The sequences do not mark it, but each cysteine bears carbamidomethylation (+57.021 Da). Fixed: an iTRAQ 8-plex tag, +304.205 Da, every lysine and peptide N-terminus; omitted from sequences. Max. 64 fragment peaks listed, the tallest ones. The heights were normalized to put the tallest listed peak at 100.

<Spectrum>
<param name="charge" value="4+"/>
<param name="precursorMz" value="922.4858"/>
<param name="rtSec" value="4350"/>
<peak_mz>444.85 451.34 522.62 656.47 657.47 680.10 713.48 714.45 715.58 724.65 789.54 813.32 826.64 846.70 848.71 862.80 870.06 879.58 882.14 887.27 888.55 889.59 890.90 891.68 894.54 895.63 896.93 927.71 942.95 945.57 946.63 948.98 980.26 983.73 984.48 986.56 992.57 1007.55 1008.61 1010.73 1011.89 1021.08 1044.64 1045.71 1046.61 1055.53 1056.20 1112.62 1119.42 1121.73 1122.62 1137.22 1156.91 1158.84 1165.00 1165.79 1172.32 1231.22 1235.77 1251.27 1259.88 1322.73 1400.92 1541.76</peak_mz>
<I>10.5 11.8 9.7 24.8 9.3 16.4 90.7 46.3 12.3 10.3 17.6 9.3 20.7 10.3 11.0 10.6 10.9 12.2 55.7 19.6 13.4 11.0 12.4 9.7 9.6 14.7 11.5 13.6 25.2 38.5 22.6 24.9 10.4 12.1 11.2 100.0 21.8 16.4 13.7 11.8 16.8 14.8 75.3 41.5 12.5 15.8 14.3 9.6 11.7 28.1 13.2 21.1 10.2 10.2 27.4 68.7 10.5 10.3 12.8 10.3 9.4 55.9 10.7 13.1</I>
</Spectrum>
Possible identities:
  EVAGQVGVPLQDLM[Oxidation]VRNDSP[Oxidation]CGTTIGPILASR | doubtful, 30%
  EVAGQVGVP[Oxidation]LQDLMVRNDSP[Oxidation]CGTTIGPILASR | doubtful, 5%
  something unlisted | leaning, 65%
The peaks do not settle the modification site.
Matched peaks (first sequence):
713.48	y7
1044.64	b8
882.14	y24+++
714.45	y7 isotope
1045.71	b8 isotope
945.57	b7
1121.73	b18++
656.47	y6
946.63	b7 isotope
826.64	y8
789.54	b5
680.10	y13++
927.71	y9
888.55	b6
1112.62	b18-H2O++
657.47	y6 isotope

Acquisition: Material from Rattus rattus was analysed. Sample conditions: material: INS-1E insulinoma cells; strain: INS-1E. Proteolysis was carried out with trypsin. Peptides were fragmented with CID and the spectra were recorded on LTQ Orbitrap Velos. The fragment scans are low resolution (about ±0.5 m/z).